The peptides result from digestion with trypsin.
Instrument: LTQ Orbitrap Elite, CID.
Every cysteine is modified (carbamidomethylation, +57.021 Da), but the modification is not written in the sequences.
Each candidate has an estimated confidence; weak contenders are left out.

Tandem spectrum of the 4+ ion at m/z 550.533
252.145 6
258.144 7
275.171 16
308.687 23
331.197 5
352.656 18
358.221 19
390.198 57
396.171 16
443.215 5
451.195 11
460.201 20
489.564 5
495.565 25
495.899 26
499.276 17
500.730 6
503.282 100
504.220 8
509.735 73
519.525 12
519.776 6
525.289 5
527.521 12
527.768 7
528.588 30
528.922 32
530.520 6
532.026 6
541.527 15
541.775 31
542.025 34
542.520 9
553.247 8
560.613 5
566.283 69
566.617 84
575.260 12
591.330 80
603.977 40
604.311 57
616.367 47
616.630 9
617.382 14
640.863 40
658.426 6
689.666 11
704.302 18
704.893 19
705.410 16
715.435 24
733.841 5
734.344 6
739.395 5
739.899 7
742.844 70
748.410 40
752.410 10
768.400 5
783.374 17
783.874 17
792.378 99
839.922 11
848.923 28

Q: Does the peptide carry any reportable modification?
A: Yes, specifically oxidation on M2.

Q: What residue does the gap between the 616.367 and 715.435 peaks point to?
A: The difference is 99.068, which corresponds to valine (V), residue mass 99.068.

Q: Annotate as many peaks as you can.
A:
m/z 275.171: y2 +QK
m/z 390.198: y3 +D
m/z 503.282: y4 +L
m/z 252.145: y4 2+
m/z 616.367: y5 +I
m/z 308.687: y5 2+
m/z 715.435: y6 +V
m/z 358.221: y6 2+
m/z 591.330: y10 2+
m/z 640.863: y11 2+ +V
m/z 704.893: y12 2+ +Q
m/z 748.410: y13 2+ +S
m/z 499.276: y13 3+
m/z 504.220: b4
m/z 575.260: b5 +A
m/z 704.302: b6 +E
m/z 352.656: b6 2+
m/z 396.171: b7 2+ +S
m/z 460.201: b8 2+ +Q
m/z 509.735: b9 2+ +V
m/z 553.247: b10 2+ +S
m/z 742.844: b13 2+ +HLE
m/z 495.565: b13 3+
m/z 792.378: b14 2+ +V
m/z 528.588: b14 3+
m/z 848.923: b15 2+ +I
m/z 566.283: b15 3+
m/z 603.977: b16 3+ +L
m/z 258.144: y2-NH3
m/z 739.899: y13-NH3 2+
m/z 451.195: b8-H2O 2+
m/z 500.730: b9-H2O 2+
m/z 733.841: b13-H2O 2+
m/z 783.374: b14-H2O 2+
m/z 839.922: b15-H2O 2+
m/z 495.899: b13 3+ iso1
m/z 528.922: b14 3+ iso1
m/z 566.617: b15 3+ iso1
m/z 604.311: b16 3+ iso1
m/z 734.344: b13-H2O 2+ iso1
m/z 783.874: b14-H2O 2+ iso1

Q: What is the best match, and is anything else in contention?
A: RM[+15.9949]AEAESQVSHLEVILDQK
Match probability: 0.99